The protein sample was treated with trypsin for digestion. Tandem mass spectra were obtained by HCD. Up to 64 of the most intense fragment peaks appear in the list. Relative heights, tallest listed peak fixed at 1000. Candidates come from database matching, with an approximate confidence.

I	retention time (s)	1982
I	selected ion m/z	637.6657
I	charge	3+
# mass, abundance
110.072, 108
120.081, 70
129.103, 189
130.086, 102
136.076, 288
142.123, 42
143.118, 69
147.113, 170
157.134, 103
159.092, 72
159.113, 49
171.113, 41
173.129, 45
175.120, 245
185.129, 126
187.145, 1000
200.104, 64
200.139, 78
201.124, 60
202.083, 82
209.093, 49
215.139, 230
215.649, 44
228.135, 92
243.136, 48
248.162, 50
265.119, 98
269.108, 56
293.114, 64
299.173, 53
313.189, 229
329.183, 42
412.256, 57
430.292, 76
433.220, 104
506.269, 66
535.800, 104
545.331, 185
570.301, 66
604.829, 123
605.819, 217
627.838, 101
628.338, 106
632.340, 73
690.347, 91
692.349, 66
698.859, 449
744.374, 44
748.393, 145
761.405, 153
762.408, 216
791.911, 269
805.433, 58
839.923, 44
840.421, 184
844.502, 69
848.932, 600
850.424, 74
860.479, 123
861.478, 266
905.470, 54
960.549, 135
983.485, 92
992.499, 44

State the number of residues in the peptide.
It contains 16 residues.

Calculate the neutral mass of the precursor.
Applying (m/z − 1.00728) × 3 yields 1909.975 Da.

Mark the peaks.
175.12 is y(1) +R, 430.29 is y(3) +VR, 215.65 is y(3)++, 506.27 is y(8)++, 570.30 is y(9)++ +Q, 605.82 is y(10)++ +A, 698.86 is y(11)++ +W, 748.39 is y(12)++ +V, 791.91 is y(13)++ +S, 848.93 is y(14)++ +N, 905.47 is y(15)++ +L, 215.14 is b(2) +TL, 329.18 is b(3) +N, 690.35 is y(11)-NH3++, 839.92 is y(14)-H2O++, 840.42 is y(14)-NH3++, 187.15 is a(2), 173.13 is int LS-CO, 200.10 is int AQ, 200.14 is int LN-CO, 201.12 is int LS, 202.08 is int NS, 228.14 is int LN, 110.07 is imm H, 159.09 is imm W

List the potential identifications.
TLNSVWAQHLSEDVRR, 99%
Probable co-eluting peptide: LAQVVSEPSLTK, charge 2, m/z 636.36; its peaks: 147.11 is y(1), 185.13 is b(2), 248.16 is y(2), 313.19 is b(3), 412.26 is b(4), 545.33 is y(5), 761.41 is y(7), 860.48 is y(8)